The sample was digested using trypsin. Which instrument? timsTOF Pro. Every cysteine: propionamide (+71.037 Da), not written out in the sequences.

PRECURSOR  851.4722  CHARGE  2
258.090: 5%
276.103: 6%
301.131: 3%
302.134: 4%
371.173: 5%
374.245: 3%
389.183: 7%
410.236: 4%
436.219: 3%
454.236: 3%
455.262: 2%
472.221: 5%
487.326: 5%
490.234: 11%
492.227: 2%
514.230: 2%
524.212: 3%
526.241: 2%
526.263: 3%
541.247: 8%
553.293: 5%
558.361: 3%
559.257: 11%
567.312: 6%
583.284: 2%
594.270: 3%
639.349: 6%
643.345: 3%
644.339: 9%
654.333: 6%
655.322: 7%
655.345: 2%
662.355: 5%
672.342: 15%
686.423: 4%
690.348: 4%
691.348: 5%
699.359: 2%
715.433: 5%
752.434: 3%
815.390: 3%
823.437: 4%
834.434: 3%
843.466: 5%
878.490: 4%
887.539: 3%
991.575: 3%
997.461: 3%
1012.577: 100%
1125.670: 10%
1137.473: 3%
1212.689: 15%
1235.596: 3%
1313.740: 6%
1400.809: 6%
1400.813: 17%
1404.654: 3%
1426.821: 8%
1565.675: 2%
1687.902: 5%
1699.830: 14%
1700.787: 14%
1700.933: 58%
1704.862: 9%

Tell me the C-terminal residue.
Lysine [K].

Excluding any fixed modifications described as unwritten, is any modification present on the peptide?
No.

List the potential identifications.
CTLTSIPQTQALLNK
Estimated confidence: 99%

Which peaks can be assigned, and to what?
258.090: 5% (b2-H2O)
276.103: 6% (b2)
301.131: 3% (none)
302.134: 4% (none)
371.173: 5% (b3-H2O)
374.245: 3% (y3)
389.183: 7% (b3)
410.236: 4% (none)
436.219: 3% (none)
454.236: 3% (none)
455.262: 2% (none)
472.221: 5% (b4-H2O)
487.326: 5% (y4)
490.234: 11% (b4)
492.227: 2% (none)
514.230: 2% (none)
524.212: 3% (none)
526.241: 2% (none)
526.263: 3% (int(PQTQA))
541.247: 8% (none)
553.293: 5% (none)
558.361: 3% (y5)
559.257: 11% (b5-H2O)
567.312: 6% (none)
583.284: 2% (none)
594.270: 3% (none)
639.349: 6% (int(PQTQAL))
643.345: 3% (none)
644.339: 9% (none)
654.333: 6% (none)
655.322: 7% (none)
655.345: 2% (none)
662.355: 5% (a6)
672.342: 15% (b6-H2O)
686.423: 4% (y6)
690.348: 4% (b6)
691.348: 5% (none)
699.359: 2% (none)
715.433: 5% (none)
752.434: 3% (none)
815.390: 3% (none)
823.437: 4% (none)
834.434: 3% (none)
843.466: 5% (none)
878.490: 4% (none)
887.539: 3% (none)
991.575: 3% (none)
997.461: 3% (none)
1012.577: 100% (y9)
1125.670: 10% (y10)
1137.473: 3% (none)
1212.689: 15% (y11)
1235.596: 3% (none)
1313.740: 6% (y12)
1400.809: 6% (none)
1400.813: 17% (none)
1404.654: 3% (none)
1426.821: 8% (y13)
1565.675: 2% (none)
1687.902: 5% (none)
1699.830: 14% (none)
1700.787: 14% (none)
1700.933: 58% (none)
1704.862: 9% (none)

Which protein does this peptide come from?
Protein transport protein Sec24A (SEC24A, O95486), residues 388 to 402.

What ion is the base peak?
m/z: 1012.577 | Ion: y9 | Description: the last 9 residues (PQTQALLNK), charge 1+